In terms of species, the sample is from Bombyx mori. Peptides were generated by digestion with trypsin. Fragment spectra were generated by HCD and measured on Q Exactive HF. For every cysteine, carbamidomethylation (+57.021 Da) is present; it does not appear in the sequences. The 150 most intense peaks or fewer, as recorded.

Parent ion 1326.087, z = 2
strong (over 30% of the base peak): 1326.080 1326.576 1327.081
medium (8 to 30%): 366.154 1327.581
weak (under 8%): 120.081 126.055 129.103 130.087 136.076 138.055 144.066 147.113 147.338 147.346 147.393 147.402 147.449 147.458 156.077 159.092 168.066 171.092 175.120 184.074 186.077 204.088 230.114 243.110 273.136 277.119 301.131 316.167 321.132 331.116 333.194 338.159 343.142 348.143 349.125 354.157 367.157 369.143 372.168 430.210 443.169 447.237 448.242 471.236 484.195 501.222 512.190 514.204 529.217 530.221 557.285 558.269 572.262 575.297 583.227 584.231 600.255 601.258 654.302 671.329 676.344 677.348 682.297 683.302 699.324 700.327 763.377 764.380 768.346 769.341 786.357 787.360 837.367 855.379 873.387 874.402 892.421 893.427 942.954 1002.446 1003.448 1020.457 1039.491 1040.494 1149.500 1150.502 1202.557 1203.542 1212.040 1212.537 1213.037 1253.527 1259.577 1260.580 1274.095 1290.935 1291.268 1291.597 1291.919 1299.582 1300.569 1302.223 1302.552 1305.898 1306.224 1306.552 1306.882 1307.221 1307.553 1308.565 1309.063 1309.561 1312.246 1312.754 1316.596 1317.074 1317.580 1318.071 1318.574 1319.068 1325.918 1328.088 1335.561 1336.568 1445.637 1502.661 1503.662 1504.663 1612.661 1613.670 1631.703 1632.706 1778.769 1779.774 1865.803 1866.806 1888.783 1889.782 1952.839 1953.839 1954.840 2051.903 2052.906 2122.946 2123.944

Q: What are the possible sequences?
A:
#1 NNHYAVSSFEGEGGYFESTQNWK 0.99

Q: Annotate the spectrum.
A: 120.081 is F immonium | 129.103 is y1-H2O | 130.087 is y1-NH3 | 136.076 is Y immonium | 147.113 is y1 | 159.092 is W immonium | 230.114 is int. TQ | 243.110 is int. QN | 273.136 is int. HY-CO | 277.119 is int. FE | 301.131 is int. HY | 316.167 is y2-NH3 | 333.194 is y2 | 338.159 is a3 | 348.143 is b3-H2O | 349.125 is b3-NH3 | 366.154 is b3 | 367.157 is b3 M+1 | 372.168 is int. HYA | 430.210 is y3-NH3 | 447.237 is y3 | 448.242 is y3 M+1 | 471.236 is int. HYAV | 501.222 is a4 | 512.190 is b4-NH3 | 529.217 is b4 | 530.221 is b4 M+1 | 557.285 is y4-H2O | 558.269 is y4-NH3 | 572.262 is a5 | 575.297 is y4 | 583.227 is b5-NH3 | 584.231 is b5-NH3 M+1 | 600.255 is b5 | 601.258 is b5 M+1 | 671.329 is a6 | 676.344 is y5 | 677.348 is y5 M+1 | 682.297 is b6-NH3 | 683.302 is b6-NH3 M+1 | 699.324 is b6 | 700.327 is b6 M+1 | 763.377 is y6 | 764.380 is y6 M+1 | 768.346 is b7-H2O | 786.357 is b7 | 787.360 is b7 M+1 | 855.379 is b8-H2O | 873.387 is b8 | 874.402 is y7-H2O | 892.421 is y7 | 893.427 is y7 M+1 | 1002.446 is b9-H2O | 1003.448 is b9-H2O M+1 | 1020.457 is b9 | 1039.491 is y8 | 1040.494 is y8 M+1 | 1149.500 is b10 | 1150.502 is b10 M+1 | 1202.557 is y9 | 1212.040 is y21++ | 1212.537 is y21++ M+1 | 1213.037 is y21++ M+2 | 1259.577 is y10 | 1260.580 is y10 M+1 | 1316.596 is y11 | 1317.074 is precursor-H2O++ | 1326.080 is precursor++ | 1326.576 is precursor++ M+1 | 1327.081 is precursor++ M+2 | 1327.581 is precursor++ M+3 | 1335.561 is b12 | 1336.568 is b12 M+1 | 1445.637 is y12 | 1502.661 is y13 | 1503.662 is y13 M+1 | 1504.663 is y13 M+2 | 1612.661 is b15 | 1613.670 is b15 M+1 | 1631.703 is y14 | 1632.706 is y14 M+1 | 1778.769 is y15 | 1779.774 is y15 M+1 | 1865.803 is y16 | 1866.806 is y16 M+1 | 1888.783 is b17 | 1889.782 is b17 M+1 | 1952.839 is y17 | 1953.839 is y17 M+1 | 1954.840 is y17 M+2 | 2051.903 is y18 | 2052.906 is y18 M+1 | 2122.946 is y19 | 2123.944 is y19 M+1